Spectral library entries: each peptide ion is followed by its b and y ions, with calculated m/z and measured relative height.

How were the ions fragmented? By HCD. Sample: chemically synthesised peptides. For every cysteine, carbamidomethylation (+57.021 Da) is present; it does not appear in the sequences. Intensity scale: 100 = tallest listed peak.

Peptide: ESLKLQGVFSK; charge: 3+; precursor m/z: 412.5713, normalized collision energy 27
147.11 89 y1
191.11 5 y3(2+)
217.08 6 b2
234.14 74 y2
381.21 100 y3
453.77 55 y8(2+)
480.28 9 y4
510.32 39 y9(2+)
537.30 97 y5
665.36 10 y6
778.45 10 y7

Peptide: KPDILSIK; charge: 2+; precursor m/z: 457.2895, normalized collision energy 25
147.11 20 y1
226.15 9 b2
260.20 4 y2
341.18 2 b3
347.23 4 y3
393.24 17 y7(2+)
460.31 4 y4
567.35 3 b5
573.40 8 y5
654.38 8 b6
688.42 18 y6
767.47 23 b7
785.48 100 y7

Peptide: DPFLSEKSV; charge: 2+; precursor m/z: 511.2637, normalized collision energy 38
118.09 16 y1
205.12 29 y2
213.09 100 b2
333.21 64 y3
360.16 75 b3
453.75 7 y8(2+)
462.26 14 y4
473.24 10 b4
549.29 53 y5
560.27 5 b5
662.37 32 y6
809.44 20 y7

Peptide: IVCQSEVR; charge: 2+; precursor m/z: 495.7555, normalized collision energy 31
175.12 5 y1
213.16 13 b2
274.19 10 y2
373.19 3 b3
389.68 15 y6(2+)
403.23 2 y3
439.21 2 y7(2+)
490.26 18 y4
618.32 21 y5
778.35 100 y6
877.42 18 y7

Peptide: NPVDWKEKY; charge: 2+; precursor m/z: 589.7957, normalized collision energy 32
182.08 23 y1
212.10 22 b2
310.18 27 y2
311.17 30 b3
377.20 5 y5(2+)
426.20 15 b4
434.71 5 y6(2+)
435.21 2 b7(2+)
439.22 17 y3
484.25 10 y7(2+)
499.26 4 b8(2+)
532.77 100 y8(2+)
567.31 22 y4
612.28 3 b5
740.37 2 b6
753.39 36 y5
868.42 71 y6
869.42 27 b7
967.49 32 y7
997.51 1 b8
1064.54 10 y8

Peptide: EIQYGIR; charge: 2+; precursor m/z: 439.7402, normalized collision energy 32
175.12 31 y1
243.13 5 b2
254.65 1 y4(2+)
288.20 7 y2
318.68 1 y5(2+)
345.22 73 y3
371.19 2 b3
508.29 100 y4
636.35 86 y5
749.43 3 y6

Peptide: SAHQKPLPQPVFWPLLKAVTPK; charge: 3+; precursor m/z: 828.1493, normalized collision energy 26
147.11 24 y1
244.17 41 y2
296.14 17 b3
424.19 26 b4
483.82 30 y9(2+)
494.27 30 b9(2+)
542.80 15 b10(2+)
552.29 37 b5
576.86 18 y10(2+)
592.33 74 b11(2+)
665.87 43 b12(2+)
748.46 58 y13(2+)
758.91 47 b13(2+)
762.43 17 b7
861.01 29 y15(2+)
966.08 42 y17(2+)
966.63 100 y9
987.54 47 b9
1030.13 15 y18(2+)
1094.16 12 y19(2+)
1120.14 18 b20(2+)
1152.71 19 y10
1299.78 63 y11
1330.73 21 b12
1495.90 34 y13

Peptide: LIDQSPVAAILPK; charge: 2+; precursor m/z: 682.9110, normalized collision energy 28
147.11 22 y1
227.18 76 b2
244.17 52 y2
342.20 21 b3
357.25 22 y3
470.26 19 b4
557.29 33 b5
612.41 8 y6
654.35 26 b6
808.53 100 y8
895.56 58 y9
1008.57 11 b10
1023.62 11 y10
1138.65 88 y11

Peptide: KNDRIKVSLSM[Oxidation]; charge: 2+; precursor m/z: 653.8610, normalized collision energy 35
166.05 100 y1
253.09 30 y2
358.17 2 b3
378.23 2 b6(2+)
427.76 3 b7(2+)
471.28 5 b8(2+)
514.27 5 b4
527.82 10 b9(2+)
571.34 15 b10(2+)
627.36 3 b5
755.45 8 b6
854.52 7 b7
941.55 3 b8
1054.64 7 b9

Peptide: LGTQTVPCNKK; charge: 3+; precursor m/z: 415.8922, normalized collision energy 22
147.11 1 y1
171.11 10 b2
272.16 1 b3
323.67 35 y5(2+)
400.22 2 b4
423.73 4 y7(2+)
487.76 10 y8(2+)
501.27 14 b5
538.28 30 y9(2+)
549.28 8 y4
550.28 1 b10(2+)
566.79 100 y10(2+)
646.33 87 y5
745.40 2 y6
846.45 4 y7

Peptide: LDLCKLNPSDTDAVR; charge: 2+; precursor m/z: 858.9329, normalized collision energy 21
175.12 15 y1
342.20 4 b3
345.22 25 y3
502.23 14 b4
561.30 38 y5
608.32 9 y11(2+)
630.33 17 b5
688.34 22 y12(2+)
743.41 45 b6
744.88 100 y13(2+)
763.36 5 y7
802.39 6 y14(2+)
857.45 68 b7
860.41 98 y8
974.45 60 y9
1087.54 37 y10
1156.57 25 b10
1215.63 10 y11
1372.64 15 b12
1375.66 7 y12
1542.75 7 b14

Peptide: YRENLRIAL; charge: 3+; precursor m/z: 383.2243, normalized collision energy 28
132.10 26 y1
160.59 1 b2(2+)
203.14 6 y2
225.11 1 b3(2+)
282.13 1 b4(2+)
316.22 1 y3
320.17 3 b2
416.72 100 b6(2+)
449.21 3 b3
472.32 14 y4
473.27 33 b7(2+)
492.80 8 y8(2+)
508.79 63 b8(2+)
563.26 11 b4
585.41 4 y5
676.34 3 b5
699.45 1 y6
828.49 1 y7
832.44 1 b6
945.53 1 b7

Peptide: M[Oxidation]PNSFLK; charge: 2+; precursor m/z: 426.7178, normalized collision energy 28
147.11 100 y1
245.10 9 b2
260.20 31 y2
353.20 30 y6(2+)
359.14 2 b3
407.27 3 y3
494.30 19 y4
593.24 7 b5
608.34 27 y5
705.39 67 y6

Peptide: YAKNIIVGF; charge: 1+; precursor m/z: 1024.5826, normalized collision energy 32
235.11 6 b2
322.18 5 y3
363.20 23 b3
477.25 81 b4
590.33 100 b5
703.41 59 b6
790.48 4 y7
802.48 37 b7
859.50 8 b8